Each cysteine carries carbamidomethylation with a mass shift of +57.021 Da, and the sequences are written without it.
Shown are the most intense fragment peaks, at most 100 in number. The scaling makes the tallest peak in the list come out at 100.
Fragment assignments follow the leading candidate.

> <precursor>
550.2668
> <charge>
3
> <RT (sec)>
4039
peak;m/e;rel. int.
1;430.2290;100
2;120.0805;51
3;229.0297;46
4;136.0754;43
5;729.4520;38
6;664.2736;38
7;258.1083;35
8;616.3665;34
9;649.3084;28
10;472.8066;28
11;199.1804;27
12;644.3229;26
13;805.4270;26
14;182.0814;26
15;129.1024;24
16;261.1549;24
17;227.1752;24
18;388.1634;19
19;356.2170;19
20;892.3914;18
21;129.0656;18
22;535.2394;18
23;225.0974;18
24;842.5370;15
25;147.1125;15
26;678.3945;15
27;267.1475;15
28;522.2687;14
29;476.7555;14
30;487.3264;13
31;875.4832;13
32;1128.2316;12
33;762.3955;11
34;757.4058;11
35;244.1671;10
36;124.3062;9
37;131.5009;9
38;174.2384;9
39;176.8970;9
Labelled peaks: y1 147.1125, y4 430.2290, y6 644.3229, y7 757.4058, b2 225.0974, b3 388.1634, b4 535.2394, b5 664.2736, b7 892.3914, y1-H2O 129.1024, imm(F) 120.0805, imm(Y) 136.0754
Match: SHYFEVEIVDPGEK [99%]
Modifications: none; Molecular formula: C75H109N17O25; Theoretical neutral mass: 1647.7781 Da; Error: +0.3 ppm; Share of listed intensity explained: 41%; Protein match: SPRY domain-containing protein 3 (SPRYD3, Q8NCJ5); Protein positions: 258-271; Observed mass: 1647.779 Da; Order not shown by the fragments: S1-H2, V6-E7, V9-D10, P11-E13

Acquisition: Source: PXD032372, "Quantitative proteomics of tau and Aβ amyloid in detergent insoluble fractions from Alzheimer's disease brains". The sample was obtained from Homo sapiens. Recorded for this sample: material: frontal cortex; clinical group: Alzheimer's disease. Proteins were subjected to digestion with trypsin. Spectra from Orbitrap Eclipse, fragmentation method HCD.